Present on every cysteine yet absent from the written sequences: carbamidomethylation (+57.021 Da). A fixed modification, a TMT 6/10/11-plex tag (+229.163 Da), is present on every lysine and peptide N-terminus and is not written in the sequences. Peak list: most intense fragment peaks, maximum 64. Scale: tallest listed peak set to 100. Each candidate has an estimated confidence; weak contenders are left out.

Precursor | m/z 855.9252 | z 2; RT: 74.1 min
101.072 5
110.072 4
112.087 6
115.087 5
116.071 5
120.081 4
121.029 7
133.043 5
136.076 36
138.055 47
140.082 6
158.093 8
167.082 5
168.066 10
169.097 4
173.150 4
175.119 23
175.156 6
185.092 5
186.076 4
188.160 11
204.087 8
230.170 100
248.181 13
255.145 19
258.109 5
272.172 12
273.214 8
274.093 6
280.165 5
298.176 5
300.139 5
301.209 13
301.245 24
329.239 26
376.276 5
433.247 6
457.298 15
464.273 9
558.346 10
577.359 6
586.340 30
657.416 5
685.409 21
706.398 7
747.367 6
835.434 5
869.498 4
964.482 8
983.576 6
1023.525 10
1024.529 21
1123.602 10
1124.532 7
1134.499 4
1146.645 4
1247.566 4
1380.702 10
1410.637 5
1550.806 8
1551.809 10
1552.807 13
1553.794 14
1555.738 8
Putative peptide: AYLEEECPAMLR
Probability correct: 0.99
Other possibilities: n/a
Molecular formula: C71[13C]4H120N17[15N]O23S2; Theoretical neutral mass: 1709.8320 Da; Bond coverage: 8 of 11; Source protein: Ig-like domain-containing protein (AZGP1, A0ABI7WDX1); Position in protein: 180-191; Order not shown by the fragments: P8-L11
Explained peaks:
112.087 R-NH3 immonium
133.043 C(cam) immonium
136.076 Y immonium
158.093 y1-NH3
175.119 y1
230.170 intact tag
273.214 a1
300.139 int. PAM
301.209 b1
464.273 b2
577.359 b3
706.398 b4
747.367 y6
835.434 b5
964.482 b6
1124.532 b7
1134.499 y9
1247.566 y10
1410.637 y11
Another precursor seems to contribute: VQEVPSLYYQPR (2+), giving y2 272.172, b2 457.298, b3 586.340, b4 685.409, b6 869.498, y8 1023.525

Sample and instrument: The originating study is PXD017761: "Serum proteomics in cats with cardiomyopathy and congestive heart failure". Sample origin: Felis catus. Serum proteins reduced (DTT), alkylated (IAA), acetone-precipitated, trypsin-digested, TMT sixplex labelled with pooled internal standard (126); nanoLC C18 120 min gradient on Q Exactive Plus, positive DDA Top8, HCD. Protein cleavage by trypsin.